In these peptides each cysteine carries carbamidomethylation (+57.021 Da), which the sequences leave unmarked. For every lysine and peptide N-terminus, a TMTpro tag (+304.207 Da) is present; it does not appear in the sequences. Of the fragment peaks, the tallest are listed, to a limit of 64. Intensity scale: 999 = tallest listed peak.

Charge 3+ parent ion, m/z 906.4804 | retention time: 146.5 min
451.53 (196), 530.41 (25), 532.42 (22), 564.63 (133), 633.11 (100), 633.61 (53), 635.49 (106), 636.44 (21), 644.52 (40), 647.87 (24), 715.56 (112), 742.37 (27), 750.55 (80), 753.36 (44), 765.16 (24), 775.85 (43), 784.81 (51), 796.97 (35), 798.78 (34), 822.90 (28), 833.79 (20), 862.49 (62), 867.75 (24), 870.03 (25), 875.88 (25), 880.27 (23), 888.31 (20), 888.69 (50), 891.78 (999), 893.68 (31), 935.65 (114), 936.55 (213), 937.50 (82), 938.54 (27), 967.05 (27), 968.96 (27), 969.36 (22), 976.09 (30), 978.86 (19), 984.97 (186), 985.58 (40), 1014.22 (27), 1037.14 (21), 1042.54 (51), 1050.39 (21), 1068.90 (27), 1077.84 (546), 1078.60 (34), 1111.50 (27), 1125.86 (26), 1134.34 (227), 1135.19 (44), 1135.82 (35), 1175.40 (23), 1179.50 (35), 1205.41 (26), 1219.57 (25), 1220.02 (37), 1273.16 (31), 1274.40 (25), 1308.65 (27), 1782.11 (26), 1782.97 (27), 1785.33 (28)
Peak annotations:
451.53 y_1 +K
564.63 y_2 +L
635.49 y_3 +A
750.55 y_4 +D
936.55 y_5 +W
644.52 b_3 +LLL
715.56 b_4 +A
935.65 b_6 +GY
647.87 b_9++ +DD[Dehydrated]F
891.78 b_13++
984.97 b_14++ +W
1077.84 b_16++ +DA
1134.34 b_17++ +L
636.44 y_3 M+1
937.50 y_5 M+1
Plausible peptides:
* LLLAGYDD[Dehydrated]FNCNVWDALK: likely, 65%
* LLLAGYD[Dehydrated]DFNCNVWDALK: unlikely, 20%
* other: unlikely, 15%
Too few site-determining ions to place the modification firmly.
Source protein: Guanine nucleotide-binding protein G(I)/G(S)/G(T) subunit beta-1 (Gnb1, P62874) | Taxon: Mus musculus

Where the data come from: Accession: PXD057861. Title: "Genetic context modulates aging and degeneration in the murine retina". Origin (species): Mus musculus. The protease here was trypsin. For these measurements the instrument was Orbitrap Eclipse and fragmentation was done by CID. The fragment scans are low resolution (about ±0.5 m/z).